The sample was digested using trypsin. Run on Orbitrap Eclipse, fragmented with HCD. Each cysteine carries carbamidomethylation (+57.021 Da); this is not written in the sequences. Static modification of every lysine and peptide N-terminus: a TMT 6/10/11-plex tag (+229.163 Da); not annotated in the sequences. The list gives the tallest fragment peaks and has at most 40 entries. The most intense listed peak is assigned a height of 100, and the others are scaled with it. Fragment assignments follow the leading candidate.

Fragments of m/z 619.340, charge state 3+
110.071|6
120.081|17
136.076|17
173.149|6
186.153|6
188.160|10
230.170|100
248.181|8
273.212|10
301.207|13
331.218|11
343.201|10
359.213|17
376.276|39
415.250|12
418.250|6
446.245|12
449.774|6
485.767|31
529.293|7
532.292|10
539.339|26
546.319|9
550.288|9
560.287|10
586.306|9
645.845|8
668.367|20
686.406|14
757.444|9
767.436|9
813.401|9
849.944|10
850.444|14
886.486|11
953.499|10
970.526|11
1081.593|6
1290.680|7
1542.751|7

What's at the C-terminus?
Lysine, K.

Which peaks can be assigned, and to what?
376.28 y1 +K
539.34 y2 +Y
686.41 y3 +F
757.44 y4 +A
886.49 y5 +E
301.21 b1 +A
415.25 b2 +N
529.29 b3 +N
343.20 b4++ +R
970.53 b7 +VAD
485.77 b7++
550.29 b8++ +E
668.37 b4-NH3
767.44 b5-NH3
953.50 b7-NH3
273.21 a1
120.08 imm F
136.08 imm Y
230.17 whole tag

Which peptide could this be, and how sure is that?
1) ANNRVADEAFYK (99%)